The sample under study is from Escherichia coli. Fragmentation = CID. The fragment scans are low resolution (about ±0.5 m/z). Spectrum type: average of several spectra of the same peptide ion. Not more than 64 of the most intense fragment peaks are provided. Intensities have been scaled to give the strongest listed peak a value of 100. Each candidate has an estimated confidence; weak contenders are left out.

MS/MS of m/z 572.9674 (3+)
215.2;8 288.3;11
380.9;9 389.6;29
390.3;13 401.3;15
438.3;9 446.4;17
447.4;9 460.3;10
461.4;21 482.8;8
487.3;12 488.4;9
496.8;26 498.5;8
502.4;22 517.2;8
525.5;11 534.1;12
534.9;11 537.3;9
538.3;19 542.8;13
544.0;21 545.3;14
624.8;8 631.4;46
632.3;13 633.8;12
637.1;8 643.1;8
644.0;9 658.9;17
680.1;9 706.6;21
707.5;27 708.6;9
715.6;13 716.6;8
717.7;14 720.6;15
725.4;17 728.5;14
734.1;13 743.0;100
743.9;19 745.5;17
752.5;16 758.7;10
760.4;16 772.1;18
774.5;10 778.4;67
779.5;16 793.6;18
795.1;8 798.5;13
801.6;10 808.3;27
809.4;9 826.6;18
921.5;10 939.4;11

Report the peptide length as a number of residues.
Residue count: 14.

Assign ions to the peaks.
b2 = 215.2, y2 = 288.3, y3 = 401.3, y7++ = 446.4, y8++ = 496.8, y4 = 502.4, b9++ = 544.0, y5 = 631.4, y5 M+1 = 632.3, y10++ = 643.1, b11++ = 658.9, b12++ = 715.6, b6 = 725.4, y12-H2O++ = 743.0, y6-H2O = 760.4, b13++ = 772.1, y6 = 778.4, y6 M+1 = 779.5, b8-H2O = 921.5

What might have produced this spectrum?
LTAFEYTIM[+15.9949]ETLIR - 99%